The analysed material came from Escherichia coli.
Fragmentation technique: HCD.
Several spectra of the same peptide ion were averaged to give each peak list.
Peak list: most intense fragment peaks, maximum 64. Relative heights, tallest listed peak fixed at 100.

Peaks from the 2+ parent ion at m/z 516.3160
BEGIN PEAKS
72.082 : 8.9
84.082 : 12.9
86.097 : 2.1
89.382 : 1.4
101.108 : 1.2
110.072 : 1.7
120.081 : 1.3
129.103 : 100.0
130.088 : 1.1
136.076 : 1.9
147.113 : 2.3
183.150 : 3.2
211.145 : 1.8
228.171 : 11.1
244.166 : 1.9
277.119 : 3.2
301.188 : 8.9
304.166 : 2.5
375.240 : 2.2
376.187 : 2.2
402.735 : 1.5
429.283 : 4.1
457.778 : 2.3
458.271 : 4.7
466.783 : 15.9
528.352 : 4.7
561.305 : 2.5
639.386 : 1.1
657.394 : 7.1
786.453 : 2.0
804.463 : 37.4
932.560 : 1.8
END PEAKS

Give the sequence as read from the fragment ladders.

From precursor m/z 516.3160 and charge 2+, the neutral mass comes to 1030.617 Da.

y series, read from the C-terminus, starting from water plus a proton (19.018):
y1 147.113: +128.095 = K
y2 244.166: +97.053 = P
y3 301.188: +57.022 = G
y4 429.283: +128.095 = K
y5 528.352: +99.069 = V
y6 657.394: +129.042 = E
y7 804.463: +147.069 = F
y8 932.560: +128.097 = K
From the final y ion to the whole peptide (MH+): 99.06 = V

b ions: N-terminus first, starting mass one proton (1.007):
b2 228.171: +227.164 = a mass that would fit K + V
b3 375.240: +147.069 = F

VKFEVKGPK matches; calculated mass 1030.618 Da.

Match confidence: very strong, 99%
Assignments: 129.10 (y1-H2O); 804.46 (y7); 466.78 (y8^2); 84.08 (K-NH3 immonium); 228.17 (b2); 72.08 (V immonium); 301.19 (y3); 657.39 (y6); 458.27 (y8-NH3^2); 528.35 (y5); 429.28 (y4); 277.12 (internal-FE); 457.78 (y8-H2O^2); 147.11 (y1); 376.19 (internal-FEV); 375.24 (b3); 786.45 (y7-H2O); 244.17 (y2); 211.15 (b2-NH3); 932.56 (y8); 402.74 (y7^2); 120.08 (F immonium); 101.11 (K immonium); 130.09 (y1-NH3); 639.39 (y6-H2O)